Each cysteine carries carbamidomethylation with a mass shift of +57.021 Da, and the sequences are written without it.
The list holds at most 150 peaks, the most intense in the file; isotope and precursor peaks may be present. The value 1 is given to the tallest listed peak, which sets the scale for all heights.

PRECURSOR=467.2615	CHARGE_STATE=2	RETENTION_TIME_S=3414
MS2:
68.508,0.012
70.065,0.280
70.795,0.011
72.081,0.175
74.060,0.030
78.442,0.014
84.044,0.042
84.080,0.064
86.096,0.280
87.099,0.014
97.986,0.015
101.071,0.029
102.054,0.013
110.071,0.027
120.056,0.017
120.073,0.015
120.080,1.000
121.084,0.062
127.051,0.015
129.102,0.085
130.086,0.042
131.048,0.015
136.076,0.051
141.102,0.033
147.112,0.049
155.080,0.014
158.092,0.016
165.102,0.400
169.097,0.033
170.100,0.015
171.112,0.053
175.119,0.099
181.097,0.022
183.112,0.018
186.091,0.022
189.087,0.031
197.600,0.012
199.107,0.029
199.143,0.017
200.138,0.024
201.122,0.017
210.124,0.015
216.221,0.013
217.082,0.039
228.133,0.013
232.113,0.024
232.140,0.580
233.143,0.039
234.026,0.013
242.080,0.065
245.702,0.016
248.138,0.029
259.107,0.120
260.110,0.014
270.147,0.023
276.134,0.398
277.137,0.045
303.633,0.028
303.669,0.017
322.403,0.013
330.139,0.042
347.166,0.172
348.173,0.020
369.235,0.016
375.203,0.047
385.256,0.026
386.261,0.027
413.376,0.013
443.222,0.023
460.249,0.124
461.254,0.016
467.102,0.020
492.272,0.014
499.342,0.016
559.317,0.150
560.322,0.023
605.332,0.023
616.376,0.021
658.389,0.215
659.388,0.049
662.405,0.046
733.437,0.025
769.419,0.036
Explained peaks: 175.119 [y1], 232.140 [y2], 347.166 [y3], 460.249 [y4], 559.317 [y5], 658.389 [y6], 276.134 [b2], 375.203 [b3], 158.092 [y1-NH3], 330.139 [y3-NH3], 443.222 [y4-NH3], 769.419 [y7-NH3], 259.107 [b2-NH3], 248.138 [a2], 199.143 [internal VV], 200.138 [internal QV-CO], 228.133 [internal QV], 72.081 [imm. V], 84.044 [imm. Q-NH3], 86.096 [imm. L/I], 101.071 [imm. Q], 120.080 [imm. F], 87.099 [imm. L/I isotope], 121.084 [imm. F isotope], 233.143 [y2 isotope], 260.110 [b2-NH3 isotope], 277.137 [b2 isotope], 348.173 [y3 isotope], 461.254 [y4 isotope], 560.322 [y5 isotope], 659.388 [y6 isotope]
Candidate: FQVVIN(deam)GR (confidence 0.99)
Precursor error: +0.5 ppm
Matched intensity: 67%
Precursor neutral mass: 932.508 Da
Order not fixed by the main ion series: F1-Q2

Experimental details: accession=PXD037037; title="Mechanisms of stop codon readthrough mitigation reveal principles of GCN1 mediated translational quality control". The study covers Caenorhabditis elegans and Homo sapiens. Enzyme used for proteolysis: trypsin. Setup: Q Exactive HF, HCD.